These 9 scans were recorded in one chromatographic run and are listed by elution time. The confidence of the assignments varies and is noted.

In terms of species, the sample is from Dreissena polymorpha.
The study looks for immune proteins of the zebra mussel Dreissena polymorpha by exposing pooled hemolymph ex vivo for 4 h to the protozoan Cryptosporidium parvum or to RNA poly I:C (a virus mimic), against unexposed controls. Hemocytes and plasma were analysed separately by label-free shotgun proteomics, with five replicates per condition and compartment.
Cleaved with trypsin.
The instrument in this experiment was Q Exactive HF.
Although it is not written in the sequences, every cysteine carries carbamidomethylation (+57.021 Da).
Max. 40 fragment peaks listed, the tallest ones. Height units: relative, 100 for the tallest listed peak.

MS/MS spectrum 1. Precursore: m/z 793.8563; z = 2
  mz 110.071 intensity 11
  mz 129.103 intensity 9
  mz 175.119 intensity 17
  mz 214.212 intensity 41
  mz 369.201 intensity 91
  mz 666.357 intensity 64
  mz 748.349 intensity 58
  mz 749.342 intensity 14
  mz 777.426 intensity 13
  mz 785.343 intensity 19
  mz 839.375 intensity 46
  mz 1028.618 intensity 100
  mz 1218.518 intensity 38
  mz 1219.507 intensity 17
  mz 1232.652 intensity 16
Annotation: 110.071 H immonium; 175.119 y1; 369.201 y3; 748.349 b7; 785.343 prec-17(2+); 839.375 y8; 1218.518 b12
First choice: GNSFARDPSGNDHGR (low, 60%)
Neutral mass: 1585.698 Da

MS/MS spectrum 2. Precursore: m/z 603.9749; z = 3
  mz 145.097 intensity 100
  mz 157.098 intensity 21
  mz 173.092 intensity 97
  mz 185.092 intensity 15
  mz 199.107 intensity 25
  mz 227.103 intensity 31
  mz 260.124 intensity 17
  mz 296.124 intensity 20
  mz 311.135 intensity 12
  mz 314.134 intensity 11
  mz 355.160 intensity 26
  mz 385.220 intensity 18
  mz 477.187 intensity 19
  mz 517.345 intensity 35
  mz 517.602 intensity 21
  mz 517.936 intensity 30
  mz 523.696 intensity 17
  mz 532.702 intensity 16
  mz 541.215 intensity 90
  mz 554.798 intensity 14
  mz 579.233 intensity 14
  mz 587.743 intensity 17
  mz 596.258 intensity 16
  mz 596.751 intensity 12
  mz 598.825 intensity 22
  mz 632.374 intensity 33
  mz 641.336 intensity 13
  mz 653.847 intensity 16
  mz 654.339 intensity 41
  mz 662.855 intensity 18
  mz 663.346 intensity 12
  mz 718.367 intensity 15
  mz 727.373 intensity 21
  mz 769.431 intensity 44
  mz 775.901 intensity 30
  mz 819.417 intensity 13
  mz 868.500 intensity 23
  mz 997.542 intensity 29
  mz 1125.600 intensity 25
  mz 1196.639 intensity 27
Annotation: 145.097 a2; 157.098 SP-28 internal; 173.092 b2; 185.092 SP internal; 199.107 PE-28 internal; 227.103 PE internal; 260.124 b3; 296.124 SPE-18 internal; 314.134 SPE internal; 355.160 PEQ internal; 385.220 y6(2+); 517.345 y4; 517.602 y13(3+); 517.936 y13(3+) isotope; 598.825 y10(2+); 632.374 y5; 653.847 y11-18(2+); 654.339 y11-17(2+); 662.855 y11(2+); 718.367 y12-18(2+); 727.373 y12(2+); 769.431 y6; 775.901 y13(2+); 819.417 y14(2+); 868.500 y7; 997.542 y8; 1125.600 y9; 1196.639 y10
First choice: TASPEQAQEVHDTLRK (very high, 99%)
Calculated monoisotopic mass: 1808.9017 Da
Error: +0.7 ppm
Neutral mass: 1808.903 Da
Residues whose order the peaks leave open: T1-A2, T13-K16

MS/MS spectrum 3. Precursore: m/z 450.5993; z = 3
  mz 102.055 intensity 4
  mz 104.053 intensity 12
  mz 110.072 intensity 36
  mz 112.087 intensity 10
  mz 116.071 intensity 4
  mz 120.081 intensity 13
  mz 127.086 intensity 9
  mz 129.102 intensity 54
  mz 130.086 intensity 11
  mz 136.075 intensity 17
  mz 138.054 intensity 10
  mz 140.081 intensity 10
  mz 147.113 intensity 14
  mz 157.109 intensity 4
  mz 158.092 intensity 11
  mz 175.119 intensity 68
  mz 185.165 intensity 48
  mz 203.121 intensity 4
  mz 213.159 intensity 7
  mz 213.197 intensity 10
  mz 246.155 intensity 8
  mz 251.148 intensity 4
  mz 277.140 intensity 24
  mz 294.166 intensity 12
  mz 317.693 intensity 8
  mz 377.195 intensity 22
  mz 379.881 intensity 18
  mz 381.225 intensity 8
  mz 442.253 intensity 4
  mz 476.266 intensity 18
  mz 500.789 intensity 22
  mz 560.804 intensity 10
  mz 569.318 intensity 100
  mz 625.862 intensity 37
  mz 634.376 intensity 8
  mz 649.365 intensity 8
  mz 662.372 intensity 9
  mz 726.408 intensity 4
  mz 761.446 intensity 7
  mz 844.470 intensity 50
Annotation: 104.053 M immonium; 110.072 H immonium; 112.087 R-17 immonium; 157.109 y1-18; 158.092 y1-17; 175.119 y1; 185.165 a2; 213.159 b2; 246.155 y2; 251.148 LH internal; 294.166 HR internal; 377.195 y3; 379.881 y10(3+); 381.225 b7(2+); 476.266 y4; 500.789 y9(2+); 560.804 y10-17(2+); 569.318 y10(2+); 625.862 y11(2+); 761.446 b7; 844.470 y8
First choice: VLHRPTGLVMAR (very high, 99%)
Calculated monoisotopic mass: 1348.7762 Da
Error: -0.1 ppm
Neutral mass: 1348.776 Da
Residues whose order the peaks leave open: P5-G7

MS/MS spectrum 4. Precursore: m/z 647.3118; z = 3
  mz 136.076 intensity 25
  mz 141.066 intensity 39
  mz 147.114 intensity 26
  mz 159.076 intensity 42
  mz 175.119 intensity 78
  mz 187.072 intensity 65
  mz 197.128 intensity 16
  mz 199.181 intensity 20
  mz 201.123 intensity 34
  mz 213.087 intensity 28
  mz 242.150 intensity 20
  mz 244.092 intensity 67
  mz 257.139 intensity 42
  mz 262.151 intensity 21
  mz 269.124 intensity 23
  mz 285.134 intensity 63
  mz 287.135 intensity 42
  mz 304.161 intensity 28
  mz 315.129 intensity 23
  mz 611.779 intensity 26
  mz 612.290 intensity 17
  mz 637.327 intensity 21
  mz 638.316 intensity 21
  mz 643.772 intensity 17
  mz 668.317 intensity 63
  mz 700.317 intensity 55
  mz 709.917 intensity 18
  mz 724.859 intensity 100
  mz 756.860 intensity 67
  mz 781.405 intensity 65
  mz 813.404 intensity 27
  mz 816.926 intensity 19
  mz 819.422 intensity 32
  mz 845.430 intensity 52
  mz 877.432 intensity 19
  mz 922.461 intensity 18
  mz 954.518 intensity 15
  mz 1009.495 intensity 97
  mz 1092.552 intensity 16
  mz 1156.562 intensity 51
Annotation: 136.076 Y immonium; 159.076 a2; 175.119 y1; 187.072 b2; 242.150 GAI internal; 244.092 b3; 287.135 y2-17; 304.161 y2; 315.129 b4; 611.779 y10-64(2+); 643.772 y10(2+); 668.317 y11-64(2+); 700.317 y11(2+); 724.859 y12-64(2+); 756.860 y12(2+); 781.405 y13-64(2+); 813.404 y13(2+); 845.430 y15-64(2+); 877.432 y15(2+)
First choice: GEGAILLNSEGERYM(ox)ER (very high, 99%)
Calculated monoisotopic mass: 1938.9105 Da
Error: +1.6 ppm
Neutral mass: 1938.914 Da
Residues whose order the peaks leave open: G1-E2, N8-M15

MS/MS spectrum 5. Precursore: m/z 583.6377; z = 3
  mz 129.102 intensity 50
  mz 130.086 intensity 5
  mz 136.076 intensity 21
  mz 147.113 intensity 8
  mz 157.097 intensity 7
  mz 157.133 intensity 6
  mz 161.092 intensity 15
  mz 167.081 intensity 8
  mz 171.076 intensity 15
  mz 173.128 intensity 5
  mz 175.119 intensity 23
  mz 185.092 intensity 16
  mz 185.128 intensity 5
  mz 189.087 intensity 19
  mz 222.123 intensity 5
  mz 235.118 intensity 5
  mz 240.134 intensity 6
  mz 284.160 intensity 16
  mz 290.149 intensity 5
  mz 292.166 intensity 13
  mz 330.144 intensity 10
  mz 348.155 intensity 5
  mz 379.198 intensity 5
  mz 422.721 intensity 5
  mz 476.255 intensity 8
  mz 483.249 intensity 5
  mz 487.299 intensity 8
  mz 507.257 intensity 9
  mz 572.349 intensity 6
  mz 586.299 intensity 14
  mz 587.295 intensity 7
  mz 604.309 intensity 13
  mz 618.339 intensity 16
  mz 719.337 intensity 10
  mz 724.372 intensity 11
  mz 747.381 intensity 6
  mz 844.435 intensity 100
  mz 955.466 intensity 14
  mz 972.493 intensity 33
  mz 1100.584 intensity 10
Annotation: 136.076 Y immonium; 157.097 PS-28 internal; 161.092 a2; 167.081 PS-18 internal; 171.076 b2-18; 175.119 y1; 185.092 PS internal; 189.087 b2; 284.160 b3-18; 292.166 YK internal; 330.144 PSY-18 internal; 348.155 PSY internal; 379.198 SYK internal; 422.721 y7(2+); 483.249 y12(3+); 487.299 y4; 507.257 SYKQ internal; 604.309 PSYKQ internal; 618.339 y5; 724.372 y12(2+); 747.381 y6; 844.435 y7; 955.466 y8-17; 972.493 y8; 1100.584 y9
First choice: TSLPSYKQPEMNVVR (very high, 99%)
Calculated monoisotopic mass: 1747.8927 Da
Error: -0.8 ppm
Neutral mass: 1747.891 Da
Residues whose order the peaks leave open: T1-S2, P4-Y6, N12-V14

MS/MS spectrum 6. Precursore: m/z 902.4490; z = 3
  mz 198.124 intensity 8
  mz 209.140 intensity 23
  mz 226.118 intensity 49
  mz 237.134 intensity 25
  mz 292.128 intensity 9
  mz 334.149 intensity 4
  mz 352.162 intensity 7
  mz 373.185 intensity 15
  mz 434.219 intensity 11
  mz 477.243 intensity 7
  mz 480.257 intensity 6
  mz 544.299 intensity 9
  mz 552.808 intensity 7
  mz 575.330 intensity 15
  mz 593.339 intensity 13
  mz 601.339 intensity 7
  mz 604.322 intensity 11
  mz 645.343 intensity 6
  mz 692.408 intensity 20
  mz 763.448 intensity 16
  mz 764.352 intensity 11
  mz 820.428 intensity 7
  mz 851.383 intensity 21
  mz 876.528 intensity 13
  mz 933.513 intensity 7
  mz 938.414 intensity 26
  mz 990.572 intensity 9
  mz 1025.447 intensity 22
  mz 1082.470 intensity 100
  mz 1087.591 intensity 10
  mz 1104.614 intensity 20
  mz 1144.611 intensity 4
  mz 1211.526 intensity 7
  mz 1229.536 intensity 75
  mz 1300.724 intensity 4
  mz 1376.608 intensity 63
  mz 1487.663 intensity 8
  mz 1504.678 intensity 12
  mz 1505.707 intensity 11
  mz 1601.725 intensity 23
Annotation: 198.124 PQ-28 internal; 209.140 a2; 226.118 PQ internal; 237.134 b2; 292.128 FGS internal; 334.149 b3-18; 352.162 b3; 373.185 PQF internal; 434.219 y3; 480.257 b4; 544.299 b10-17(2+); 552.808 b10(2+); 575.330 b5-18; 593.339 b5; 601.339 b11(2+); 604.322 y5; 692.408 b6; 763.448 b7; 764.352 y6; 851.383 y7; 876.528 b8; 938.414 y8; 990.572 b9; 1025.447 y9; 1082.470 y10; 1087.591 b10-17; 1104.614 b10; 1211.526 y11-18; 1229.536 y11; 1376.608 y12; 1504.678 y13; 1601.725 y14
First choice: HVDKLVALNNPQFFGSSSCGLCVR (very high, 99%)
Calculated monoisotopic mass: 2704.3214 Da
Error: +1.4 ppm
Neutral mass: 2704.325 Da
Residues whose order the peaks leave open: H1-V2, G20-L21, C22-R24

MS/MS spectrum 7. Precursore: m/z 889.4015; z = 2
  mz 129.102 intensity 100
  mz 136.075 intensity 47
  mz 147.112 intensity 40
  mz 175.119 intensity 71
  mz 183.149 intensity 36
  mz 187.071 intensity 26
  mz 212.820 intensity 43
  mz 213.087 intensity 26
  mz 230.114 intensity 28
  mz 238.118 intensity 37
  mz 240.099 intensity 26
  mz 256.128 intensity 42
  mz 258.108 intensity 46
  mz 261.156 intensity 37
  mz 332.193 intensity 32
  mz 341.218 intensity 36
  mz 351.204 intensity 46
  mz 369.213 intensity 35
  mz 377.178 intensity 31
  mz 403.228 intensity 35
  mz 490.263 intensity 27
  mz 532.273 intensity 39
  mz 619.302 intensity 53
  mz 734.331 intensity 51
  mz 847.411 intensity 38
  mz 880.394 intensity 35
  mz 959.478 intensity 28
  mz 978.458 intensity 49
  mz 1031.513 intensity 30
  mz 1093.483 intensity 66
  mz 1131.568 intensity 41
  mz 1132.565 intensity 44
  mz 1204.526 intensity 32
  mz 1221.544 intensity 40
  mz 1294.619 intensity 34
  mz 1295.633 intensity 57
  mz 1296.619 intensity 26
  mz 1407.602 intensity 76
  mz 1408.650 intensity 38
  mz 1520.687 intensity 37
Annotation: 175.119 y1; 187.071 GE internal; 230.114 a2; 240.099 b2-18; 258.108 b2; 377.178 y3; 490.263 y4; 619.302 y5; 734.331 y6; 847.411 y7; 880.394 prec-18(2+); 978.458 y8; 1093.483 y9; 1204.526 y10-17; 1221.544 y10; 1407.602 y12; 1520.687 y13
First choice: QELGEQDMIDELSDR (very high, 99%)
Calculated monoisotopic mass: 1776.7836 Da
Error: +2.7 ppm
Neutral mass: 1776.788 Da
Residues whose order the peaks leave open: Q1-E2, G4-E5, S13-D14
Probable second peptide in the scan: LPGTIYTAAQEVEAAGGK (2+, m/z 888.46): 147.112 y1; 261.156 y3; 332.193 y4; 369.213 b4; 403.228 y5; 532.273 y6; 959.478 y10; 1131.568 y12; 1294.619 y13

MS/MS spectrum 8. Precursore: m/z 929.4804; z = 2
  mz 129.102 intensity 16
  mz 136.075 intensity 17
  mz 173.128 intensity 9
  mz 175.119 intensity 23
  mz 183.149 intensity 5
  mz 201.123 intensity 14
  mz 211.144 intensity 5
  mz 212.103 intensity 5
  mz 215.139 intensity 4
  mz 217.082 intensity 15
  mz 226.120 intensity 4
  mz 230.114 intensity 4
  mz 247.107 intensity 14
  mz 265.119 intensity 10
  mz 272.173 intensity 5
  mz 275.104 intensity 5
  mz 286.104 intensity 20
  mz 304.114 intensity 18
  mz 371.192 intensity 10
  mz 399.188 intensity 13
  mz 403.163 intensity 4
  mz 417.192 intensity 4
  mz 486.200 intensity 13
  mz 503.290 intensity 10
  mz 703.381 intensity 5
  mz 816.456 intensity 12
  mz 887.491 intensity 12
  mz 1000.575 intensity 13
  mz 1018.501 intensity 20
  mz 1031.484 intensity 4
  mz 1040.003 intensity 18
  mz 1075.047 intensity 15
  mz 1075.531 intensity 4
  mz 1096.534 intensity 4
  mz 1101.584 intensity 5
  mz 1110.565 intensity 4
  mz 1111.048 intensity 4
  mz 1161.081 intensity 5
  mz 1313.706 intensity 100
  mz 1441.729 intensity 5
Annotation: 173.128 SL-28 internal; 175.119 y1; 201.123 SL internal; 217.082 b2; 226.120 QP internal; 286.104 b3-18; 304.114 b3; 399.188 b4-18; 417.192 b4; 503.290 y4; 703.381 y6; 816.456 y7; 887.491 y8; 1000.575 y9; 1313.706 y12
First choice: TDSLQPTDLALAESIQR (very high, 99%)
Calculated monoisotopic mass: 1856.9480 Da
Error: -0.9 ppm
Neutral mass: 1856.946 Da
Residues whose order the peaks leave open: T1-D2, P6-D8, A12-E13, S14-Q16

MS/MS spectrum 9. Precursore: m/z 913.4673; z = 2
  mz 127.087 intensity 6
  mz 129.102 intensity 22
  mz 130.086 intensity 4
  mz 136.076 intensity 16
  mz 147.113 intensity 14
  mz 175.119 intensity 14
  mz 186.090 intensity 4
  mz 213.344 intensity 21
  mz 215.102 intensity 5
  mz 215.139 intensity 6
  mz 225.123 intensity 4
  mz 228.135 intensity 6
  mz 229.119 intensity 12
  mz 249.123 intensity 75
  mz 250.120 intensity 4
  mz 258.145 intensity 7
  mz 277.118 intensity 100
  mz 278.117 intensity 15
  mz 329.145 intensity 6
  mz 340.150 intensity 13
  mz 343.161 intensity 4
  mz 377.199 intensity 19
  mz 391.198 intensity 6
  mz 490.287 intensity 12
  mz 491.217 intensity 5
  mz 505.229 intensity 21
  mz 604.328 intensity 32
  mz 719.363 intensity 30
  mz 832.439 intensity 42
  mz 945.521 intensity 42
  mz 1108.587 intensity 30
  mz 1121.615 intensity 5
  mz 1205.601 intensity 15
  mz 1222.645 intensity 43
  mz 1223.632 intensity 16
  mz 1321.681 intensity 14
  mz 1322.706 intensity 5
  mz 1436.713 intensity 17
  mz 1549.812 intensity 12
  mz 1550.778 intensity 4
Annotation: 129.102 y1-18; 130.086 y1-17; 136.076 Y immonium; 147.113 y1; 215.102 DV internal; 215.139 LT internal; 228.135 NL internal; 229.119 ID internal; 249.123 a2; 258.145 y2-18; 277.118 b2; 329.145 DVN internal; 343.161 LDN internal; 377.199 y3; 391.198 NYL internal; 490.287 y4; 505.229 b4; 604.328 y5; 719.363 y6; 832.439 y7; 945.521 y8; 1108.587 y9; 1205.601 y10-17; 1222.645 y10; 1321.681 y11; 1436.713 y12; 1549.812 y13; 1550.778 b13
First choice: FEIDVNYLLDNLTEK (very high, 99%)
Calculated monoisotopic mass: 1824.9145 Da
Error: +3.0 ppm
Neutral mass: 1824.920 Da
Residues whose order the peaks leave open: F1-E2